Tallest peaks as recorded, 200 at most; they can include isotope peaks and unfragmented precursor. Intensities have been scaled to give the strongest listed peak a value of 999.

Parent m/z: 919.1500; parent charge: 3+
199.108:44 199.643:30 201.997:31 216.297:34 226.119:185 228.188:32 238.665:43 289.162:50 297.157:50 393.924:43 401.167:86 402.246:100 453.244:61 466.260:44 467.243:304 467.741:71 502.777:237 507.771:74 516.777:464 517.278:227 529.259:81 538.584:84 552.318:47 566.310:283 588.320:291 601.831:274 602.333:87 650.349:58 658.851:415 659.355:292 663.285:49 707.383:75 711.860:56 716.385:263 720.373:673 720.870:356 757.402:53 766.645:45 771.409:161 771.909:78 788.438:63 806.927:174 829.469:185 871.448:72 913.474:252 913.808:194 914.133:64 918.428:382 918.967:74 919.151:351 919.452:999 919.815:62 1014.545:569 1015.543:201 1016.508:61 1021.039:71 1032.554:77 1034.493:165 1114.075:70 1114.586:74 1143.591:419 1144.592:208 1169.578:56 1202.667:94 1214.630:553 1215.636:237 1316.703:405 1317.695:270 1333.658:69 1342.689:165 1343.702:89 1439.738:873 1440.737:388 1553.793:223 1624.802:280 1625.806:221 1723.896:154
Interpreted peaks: 289.162 [y2], 402.246 [y3], 588.320 [y4], 716.385 [y5], 829.469 [y6], 1014.545 [y8], 1143.591 [y9], 1214.630 [y10], 1342.689 [y11], 1439.738 [y12], 720.373 [y12^2], 1553.793 [y13], 1723.896 [y15], 199.108 [b2], 401.167 [b4], 529.259 [b5], 467.243 [b9^2], 1032.554 [b10], 516.777 [b10^2], 566.310 [b11^2], 601.831 [b12^2], 1316.703 [b13], 658.851 [b13^2], 707.383 [b14^2], 771.409 [b15^2], 806.927 [b16^2], 871.448 [b17^2], 711.860 [y12-NH3^2], 913.474 [parent-NH3^3], 919.151 [parent^3], 226.119 [internal PQ], 297.157 [internal PQA], 467.741 [b9^2 13C], 517.278 [b10^2 13C], 602.333 [b12^2 13C], 659.355 [b13^2 13C], 720.870 [y12^2 13C], 771.909 [b15^2 13C], 913.808 [parent-NH3^3 13C], 1015.543 [y8 13C], 1144.592 [y9 13C], 1215.636 [y10 13C], 1343.702 [y11 13C], 1440.737 [y12 13C]
First choice: TPSDKPVAHVVANPQAEGQLQWLNR
Assignment confidence: very strong, 99%
Could also be: none
Mods: none
Calculated monoisotopic mass: 2754.4202 Da
Error: +2.9 ppm
Matched intensity: 73%
Cleavages seen: 17 of 24
From protein: Tumor necrosis factor (TNF, P01375)
Residues the ladder does not order: T1-P2, S3-D4, P6-H9, G18-Q19, N24-R25

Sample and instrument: Organism: Homo sapiens. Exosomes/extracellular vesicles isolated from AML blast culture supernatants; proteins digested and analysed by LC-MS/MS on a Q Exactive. Experimental condition: material: exosomes (extracellular vesicles) from AML blasts; clinical group: acute myeloid leukemia; method: LC-MS/MS, Q Exactive. Protease for the digest: trypsin. Frag. method: HCD.